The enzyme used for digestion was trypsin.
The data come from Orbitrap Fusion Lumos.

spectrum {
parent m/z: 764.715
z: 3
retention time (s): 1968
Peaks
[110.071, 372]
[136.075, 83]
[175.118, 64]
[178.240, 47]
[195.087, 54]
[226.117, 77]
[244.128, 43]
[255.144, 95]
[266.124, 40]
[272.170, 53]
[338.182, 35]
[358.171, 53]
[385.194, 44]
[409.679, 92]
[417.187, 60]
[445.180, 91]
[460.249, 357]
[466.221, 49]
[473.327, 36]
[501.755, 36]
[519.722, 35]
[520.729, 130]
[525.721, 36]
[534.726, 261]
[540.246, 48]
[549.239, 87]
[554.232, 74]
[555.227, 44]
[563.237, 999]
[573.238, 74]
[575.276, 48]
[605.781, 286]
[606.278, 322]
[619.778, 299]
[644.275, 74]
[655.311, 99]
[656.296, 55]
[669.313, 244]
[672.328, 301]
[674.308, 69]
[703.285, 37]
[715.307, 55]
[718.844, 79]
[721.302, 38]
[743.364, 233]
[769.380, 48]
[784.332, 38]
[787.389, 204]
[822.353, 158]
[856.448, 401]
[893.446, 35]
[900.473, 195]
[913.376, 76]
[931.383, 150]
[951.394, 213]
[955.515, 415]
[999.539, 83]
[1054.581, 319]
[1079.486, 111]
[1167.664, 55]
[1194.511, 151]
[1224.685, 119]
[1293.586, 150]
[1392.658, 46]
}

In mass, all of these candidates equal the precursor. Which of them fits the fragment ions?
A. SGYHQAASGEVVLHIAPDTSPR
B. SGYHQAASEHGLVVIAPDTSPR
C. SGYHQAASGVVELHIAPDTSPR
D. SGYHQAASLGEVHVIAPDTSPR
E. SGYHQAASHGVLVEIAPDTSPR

SGYHQAASEHGLVVIAPDTSPR, choice B.

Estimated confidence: 0.99
Ion assignments:
- 110.071: imm H
- 136.075: imm Y
- 175.118: y1
- 195.087: int. HG
- 255.144: y2-NH3
- 266.124: int. HQ
- 272.170: y2
- 358.171: int. QAAS
- 417.187: a4
- 445.180: b4
- 460.249: y4
- 525.721: b10-H2O(2+)
- 534.726: b10(2+)
- 554.232: b11-H2O(2+)
- 555.227: b5-H2O
- 563.237: b11(2+)
- 573.238: b5
- 575.276: y5
- 619.778: b12(2+)
- 644.275: b6
- 669.313: b13(2+)
- 672.328: y6
- 715.307: b7
- 718.844: b14(2+)
- 743.364: y7
- 784.332: b8-H2O
- 856.448: y8
- 913.376: b9-H2O
- 931.383: b9
- 955.515: y9
- 1054.581: y10
- 1167.664: y11
- 1224.685: y12